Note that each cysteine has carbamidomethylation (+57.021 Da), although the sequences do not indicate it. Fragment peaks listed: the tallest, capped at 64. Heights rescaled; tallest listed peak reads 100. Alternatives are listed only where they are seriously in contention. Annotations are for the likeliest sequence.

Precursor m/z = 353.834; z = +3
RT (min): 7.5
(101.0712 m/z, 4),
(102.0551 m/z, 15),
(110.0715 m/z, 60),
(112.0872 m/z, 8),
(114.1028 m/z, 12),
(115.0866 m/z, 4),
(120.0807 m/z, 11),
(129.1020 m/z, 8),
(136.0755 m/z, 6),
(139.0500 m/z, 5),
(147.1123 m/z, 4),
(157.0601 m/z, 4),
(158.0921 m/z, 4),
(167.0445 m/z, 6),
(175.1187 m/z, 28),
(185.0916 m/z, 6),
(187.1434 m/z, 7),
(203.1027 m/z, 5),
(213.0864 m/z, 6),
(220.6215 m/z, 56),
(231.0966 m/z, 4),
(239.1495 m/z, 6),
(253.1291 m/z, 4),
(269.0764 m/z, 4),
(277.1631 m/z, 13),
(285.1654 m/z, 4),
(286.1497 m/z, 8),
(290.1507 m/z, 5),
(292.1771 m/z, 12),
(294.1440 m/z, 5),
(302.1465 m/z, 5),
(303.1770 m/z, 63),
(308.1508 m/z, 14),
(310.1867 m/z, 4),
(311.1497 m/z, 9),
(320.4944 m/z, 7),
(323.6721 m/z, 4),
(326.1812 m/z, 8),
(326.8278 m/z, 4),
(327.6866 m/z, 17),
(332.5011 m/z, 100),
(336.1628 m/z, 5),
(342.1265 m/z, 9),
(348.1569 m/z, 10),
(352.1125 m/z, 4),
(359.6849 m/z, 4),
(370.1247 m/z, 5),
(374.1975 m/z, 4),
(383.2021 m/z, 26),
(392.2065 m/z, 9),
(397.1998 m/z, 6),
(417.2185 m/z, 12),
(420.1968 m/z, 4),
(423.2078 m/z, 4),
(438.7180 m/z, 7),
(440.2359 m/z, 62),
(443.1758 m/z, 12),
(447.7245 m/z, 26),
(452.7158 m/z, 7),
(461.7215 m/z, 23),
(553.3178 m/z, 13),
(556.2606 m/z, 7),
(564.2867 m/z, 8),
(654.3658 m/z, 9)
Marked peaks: y(1) +R = 175.1187; y(2) +Q = 303.1770; y(3) +H = 440.2359; y(3)^2+ = 220.6215; y(4) +L = 553.3178; y(4)^2+ = 277.1631; y(5) +T = 654.3658; y(5)^2+ = 327.6866; y(6)^2+ +E = 392.2065; y(1)-NH3 = 158.0921; y(2)-H2O = 285.1654; y(2)-NH3 = 286.1497; y(3)-NH3 = 423.2078; y(6)-H2O^2+ = 383.2021; y(7)-H2O^2+ = 447.7245; b(2)-CH4SO = 213.0864; b(3)-CH4SO = 342.1265; b(4)-CH4SO = 443.1758; b(5)-CH4SO = 556.2606; prec-CH4SO^3+ = 332.5011; prec-NH3^3+ = 348.1569; internal ET-CO = 203.1027; internal ET = 231.0966; Imm-Q = 101.0712; Imm-E = 102.0551; Imm-H = 110.0715; Imm-R-NH3 = 112.0872
Putative peptide: M(+15.99)EETLHQR, probability 99%
Molecular formula: C42H70N14O16S
Intensity explained: 70%
Backbone bonds with an ion: 6 of 7
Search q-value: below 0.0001
Observed mass: 1058.480 Da

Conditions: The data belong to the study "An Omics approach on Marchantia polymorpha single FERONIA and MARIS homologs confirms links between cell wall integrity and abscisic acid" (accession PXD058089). Source species: Marchantia polymorpha. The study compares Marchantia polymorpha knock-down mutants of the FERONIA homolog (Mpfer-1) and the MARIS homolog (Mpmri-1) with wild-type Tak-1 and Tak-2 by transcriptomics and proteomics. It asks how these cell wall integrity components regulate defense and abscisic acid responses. The protease used was trypsin. Recorded with HCD fragmentation (instrument: Q Exactive Plus).